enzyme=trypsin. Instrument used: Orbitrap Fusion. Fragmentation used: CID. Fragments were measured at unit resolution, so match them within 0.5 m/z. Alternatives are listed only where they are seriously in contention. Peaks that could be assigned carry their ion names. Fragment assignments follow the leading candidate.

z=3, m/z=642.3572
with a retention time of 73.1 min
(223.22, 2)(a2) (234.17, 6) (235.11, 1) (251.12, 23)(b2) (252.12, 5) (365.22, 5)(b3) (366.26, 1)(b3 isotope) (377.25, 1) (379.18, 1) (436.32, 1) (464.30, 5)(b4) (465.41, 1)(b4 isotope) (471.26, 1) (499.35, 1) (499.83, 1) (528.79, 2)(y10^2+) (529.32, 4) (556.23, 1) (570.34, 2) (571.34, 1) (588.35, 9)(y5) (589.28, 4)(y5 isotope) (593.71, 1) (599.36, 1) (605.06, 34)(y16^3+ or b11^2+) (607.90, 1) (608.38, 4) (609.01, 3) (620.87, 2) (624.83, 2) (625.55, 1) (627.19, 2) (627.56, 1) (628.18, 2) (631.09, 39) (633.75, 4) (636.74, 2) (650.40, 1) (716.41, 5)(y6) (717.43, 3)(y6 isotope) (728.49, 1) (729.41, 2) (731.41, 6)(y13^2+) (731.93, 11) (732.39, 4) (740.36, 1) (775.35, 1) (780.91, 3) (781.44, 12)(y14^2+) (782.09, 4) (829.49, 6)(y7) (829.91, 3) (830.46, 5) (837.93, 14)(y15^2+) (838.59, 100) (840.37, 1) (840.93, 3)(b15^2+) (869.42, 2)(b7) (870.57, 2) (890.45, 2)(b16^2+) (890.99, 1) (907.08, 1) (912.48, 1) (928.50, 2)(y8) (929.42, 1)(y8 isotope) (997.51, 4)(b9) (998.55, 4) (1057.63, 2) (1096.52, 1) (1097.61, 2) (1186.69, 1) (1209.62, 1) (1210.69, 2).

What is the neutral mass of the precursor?
Using (m/z − 1.00728) × 3, the mass is 1924.050 Da.

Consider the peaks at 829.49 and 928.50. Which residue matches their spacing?
They sit 99.01 apart, and that matches valine (V) (residue mass 99.07).

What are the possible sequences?
- LHNVYLEGAVLKPNMVK, probability 99%

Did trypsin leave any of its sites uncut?
There are none.